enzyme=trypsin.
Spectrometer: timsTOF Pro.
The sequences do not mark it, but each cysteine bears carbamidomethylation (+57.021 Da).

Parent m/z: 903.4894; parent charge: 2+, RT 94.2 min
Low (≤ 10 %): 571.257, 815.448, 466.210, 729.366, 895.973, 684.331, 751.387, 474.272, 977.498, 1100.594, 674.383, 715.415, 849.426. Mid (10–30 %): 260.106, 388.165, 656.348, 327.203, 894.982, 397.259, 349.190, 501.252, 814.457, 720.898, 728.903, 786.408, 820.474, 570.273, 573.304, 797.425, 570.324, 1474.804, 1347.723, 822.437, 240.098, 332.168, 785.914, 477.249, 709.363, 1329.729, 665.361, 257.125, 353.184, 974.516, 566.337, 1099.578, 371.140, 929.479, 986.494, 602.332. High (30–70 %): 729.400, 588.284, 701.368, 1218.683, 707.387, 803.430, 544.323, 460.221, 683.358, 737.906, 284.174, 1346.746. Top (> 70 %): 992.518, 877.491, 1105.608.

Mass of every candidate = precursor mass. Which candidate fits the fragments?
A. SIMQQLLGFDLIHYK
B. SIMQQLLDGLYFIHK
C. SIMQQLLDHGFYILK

Answer: B (SIMQQLLDGLYFIHK). The matched b and y ions number 12 for A, 21 for B and 14 for C.

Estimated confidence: 99%
Annotated peaks:
m/z 257.13: internal QQ
m/z 260.11: internal MQ
m/z 284.17: y(2)
m/z 332.17: b(3)
m/z 388.17: internal MQQ
m/z 397.26: y(3)
m/z 460.22: b(4)
m/z 501.25: internal IMQQ
m/z 544.32: y(4)
m/z 570.27: b(5)-H2O
m/z 571.26: b(5)-NH3
m/z 588.28: b(5)
m/z 665.36: y(11)-NH3++
m/z 683.36: b(6)-H2O
m/z 684.33: b(6)-NH3
m/z 701.37: b(6)
m/z 707.39: y(5)
m/z 728.90: y(12)-H2O++
m/z 729.40: y(12)-NH3++
m/z 737.91: y(12)++
m/z 797.43: b(7)-NH3
m/z 803.43: y(13)++
m/z 814.46: b(7)
m/z 820.47: y(6)
m/z 877.49: y(7)
m/z 894.98: prec-NH3++
m/z 929.48: b(8)
m/z 974.52: y(8)-H2O
m/z 986.49: b(9)
m/z 992.52: y(8)
m/z 1099.58: b(10)
m/z 1105.61: y(9)
m/z 1218.68: y(10)
m/z 1329.73: y(11)-NH3
m/z 1346.75: y(11)
m/z 1474.80: y(12)